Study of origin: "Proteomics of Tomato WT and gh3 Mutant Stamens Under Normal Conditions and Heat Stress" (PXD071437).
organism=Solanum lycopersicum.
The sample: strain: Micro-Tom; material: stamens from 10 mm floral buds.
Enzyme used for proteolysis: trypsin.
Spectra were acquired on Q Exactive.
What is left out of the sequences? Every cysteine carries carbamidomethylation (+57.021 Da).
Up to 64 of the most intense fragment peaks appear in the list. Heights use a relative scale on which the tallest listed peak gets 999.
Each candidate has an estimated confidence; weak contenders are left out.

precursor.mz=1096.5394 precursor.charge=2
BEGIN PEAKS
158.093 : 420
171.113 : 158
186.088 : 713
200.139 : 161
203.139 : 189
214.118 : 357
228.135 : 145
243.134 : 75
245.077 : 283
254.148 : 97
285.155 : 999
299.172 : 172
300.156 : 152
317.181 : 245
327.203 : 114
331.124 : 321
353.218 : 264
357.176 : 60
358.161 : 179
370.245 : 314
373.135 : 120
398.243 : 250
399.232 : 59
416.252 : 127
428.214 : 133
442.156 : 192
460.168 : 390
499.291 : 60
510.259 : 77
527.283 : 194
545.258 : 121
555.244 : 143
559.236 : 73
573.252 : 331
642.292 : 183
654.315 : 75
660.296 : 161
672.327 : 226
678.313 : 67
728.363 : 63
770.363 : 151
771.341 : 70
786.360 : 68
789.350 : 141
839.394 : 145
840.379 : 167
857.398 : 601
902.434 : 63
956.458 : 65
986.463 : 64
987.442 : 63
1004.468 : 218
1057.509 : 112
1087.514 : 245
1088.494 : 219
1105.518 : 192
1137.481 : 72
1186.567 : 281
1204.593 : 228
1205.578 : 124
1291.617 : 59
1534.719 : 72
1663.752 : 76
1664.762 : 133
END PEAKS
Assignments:
y2+ 203.139
y3+ 317.181
y4+ 416.252
b2+ 171.113
b3+ 285.155
b4+ 398.243
b5+ 527.283
b8+ 728.363
b9+ 857.398
b10+ 1004.468
b11+ 1105.518
b12+ 1204.593
b13+ 1291.617
b16+ 1534.719
b17+ 1663.752
y3-H2O+ 299.172
y3-NH3+ 300.156
b5-NH3+ 510.259
b7-NH3+ 654.315
b9-H2O+ 839.394
b9-NH3+ 840.379
b10-H2O+ 986.463
b10-NH3+ 987.442
b11-NH3+ 1088.494
b12-H2O+ 1186.567
a4+ 370.245
a5+ 499.291
internal-AN-CO 158.093
internal-AN 186.088
internal-NI-CO 200.139
internal-VN 214.118
internal-NI 228.135
internal-IE 243.134
internal-DE 245.077
internal-IVN 327.203
internal-ESGG 331.124
internal-NIE 357.176
internal-DEI 358.161
internal-GADE 373.135
internal-ANIE 428.214
b17+ iso1 1664.762
Sequence: VANIESGGEFTVSGADEIVNAL
Estimated confidence: 99%
Lower-ranked matches: none
Modified residues: none
Chemical formula: C94H150N24O36
Error: -0.1 ppm
Cleavages seen: 15 of 21
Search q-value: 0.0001
Residues the ladder does not order: V1-A2, S6-G8, G14-D16, A21-L22